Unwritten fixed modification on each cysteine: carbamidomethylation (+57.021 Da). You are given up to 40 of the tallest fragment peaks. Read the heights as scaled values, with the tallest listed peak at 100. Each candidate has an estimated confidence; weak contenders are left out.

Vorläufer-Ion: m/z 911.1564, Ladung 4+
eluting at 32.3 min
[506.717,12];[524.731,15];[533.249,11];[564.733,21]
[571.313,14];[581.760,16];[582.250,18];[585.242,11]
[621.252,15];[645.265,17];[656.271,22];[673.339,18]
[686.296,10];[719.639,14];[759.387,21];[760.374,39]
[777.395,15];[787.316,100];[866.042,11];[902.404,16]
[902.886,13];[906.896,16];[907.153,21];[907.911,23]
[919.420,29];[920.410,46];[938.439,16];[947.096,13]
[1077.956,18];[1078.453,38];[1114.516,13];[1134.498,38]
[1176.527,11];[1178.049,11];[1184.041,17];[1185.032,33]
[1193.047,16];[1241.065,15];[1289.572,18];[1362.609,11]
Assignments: no ion series assigned
Candidate sequences: none found
Neutral mass: 3640.596 Da

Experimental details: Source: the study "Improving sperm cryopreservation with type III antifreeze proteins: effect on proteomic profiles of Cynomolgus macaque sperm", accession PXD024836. Digestion protease: trypsin. Source instrument: timsTOF Pro.